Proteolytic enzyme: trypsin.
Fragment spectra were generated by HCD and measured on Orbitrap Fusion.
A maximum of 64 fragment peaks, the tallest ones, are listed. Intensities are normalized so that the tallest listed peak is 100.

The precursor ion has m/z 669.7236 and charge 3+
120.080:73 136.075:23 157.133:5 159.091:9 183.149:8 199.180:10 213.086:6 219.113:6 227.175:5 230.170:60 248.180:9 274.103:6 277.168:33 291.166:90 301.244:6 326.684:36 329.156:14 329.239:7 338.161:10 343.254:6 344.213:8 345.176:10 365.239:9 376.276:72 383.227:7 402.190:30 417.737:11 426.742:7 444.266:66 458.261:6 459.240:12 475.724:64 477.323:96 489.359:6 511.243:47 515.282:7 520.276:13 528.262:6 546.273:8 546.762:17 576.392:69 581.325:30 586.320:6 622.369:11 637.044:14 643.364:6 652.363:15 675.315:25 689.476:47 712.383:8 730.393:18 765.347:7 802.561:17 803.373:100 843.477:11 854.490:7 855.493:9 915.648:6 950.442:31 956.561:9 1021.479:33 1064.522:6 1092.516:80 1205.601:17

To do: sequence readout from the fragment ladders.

Precursor: m/z 669.7236; charge: 3+; neutral mass: 2006.149 Da.

y series read C-terminus first; origin at water plus a proton (19.018):
y1 376.276: +357.258 = K(+229.16)
y2 477.323: +101.047 = T
y3 576.392: +99.069 = V
y4 689.476: +113.084 = L/I
y5 802.561: +113.085 = L/I
y6 915.648: +113.087 = L/I
From the last y ion to the intact peptide (MH+): 1091.51 = an unassigned stretch

b ladder from the N-terminus, baseline proton = 1.007:
b1 344.213: +343.206 = N with the terminal +229.16
b2 459.240: +115.027 = D
b3 546.273: +87.033 = S
b4 675.315: +129.042 = E
b5 803.373: +128.058 = Q
b6 950.442: +147.069 = F
b7 1021.479: +71.037 = A
b8 1092.516: +71.037 = A
b9 1205.601: +113.085 = L/I

The assignment is [TMT6plex]-NDSEQFAALLLVTK[TMT6plex], and calculation gives its mass as 2006.145 Da. Telling L from I takes more than these masses.

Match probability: 99%
Fragment assignments:
b5: 803.373
y2: 477.323
b8: 1092.516
F immonium: 120.080
y1: 376.276
y3: 576.392
whole tag: 230.170
y4: 689.476
b7: 1021.479
b6: 950.442
b4: 675.315
y5: 802.561
b9: 1205.601
b2: 459.240
LL-CO internal: 199.180
b3: 546.273
b1: 344.213
a8: 1064.522
b3-H2O: 528.262
FA internal: 219.113
y6: 915.648
LL internal: 227.175